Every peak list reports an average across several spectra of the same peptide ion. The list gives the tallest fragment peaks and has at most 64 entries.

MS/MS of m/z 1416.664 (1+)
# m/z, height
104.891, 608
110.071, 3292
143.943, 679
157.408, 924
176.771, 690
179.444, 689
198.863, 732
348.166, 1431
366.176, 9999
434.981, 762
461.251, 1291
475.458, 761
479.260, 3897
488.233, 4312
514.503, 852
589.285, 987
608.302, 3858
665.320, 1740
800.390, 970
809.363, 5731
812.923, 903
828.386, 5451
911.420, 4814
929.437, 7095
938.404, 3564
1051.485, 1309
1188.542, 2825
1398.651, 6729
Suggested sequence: EVHIEGYTPEDK, 99%
Modified residues: none; Theoretical neutral mass: 1415.6569 Da; Species: Escherichia coli; Order not fixed by the main ion series: E1-V2, P9-K12
Fragment assignments:
y4	488.233
y5	589.285
y7	809.363
y8	938.404
y9	1051.485
y10	1188.542
b3	366.176
b4	479.260
b5	608.302
b6	665.320
b7	828.386
b8	929.437
b8-H2O	911.420
a7	800.390
parent-H2O	1398.651
imm H	110.071

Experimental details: organism=Escherichia coli. Note that fragmentation was by HCD.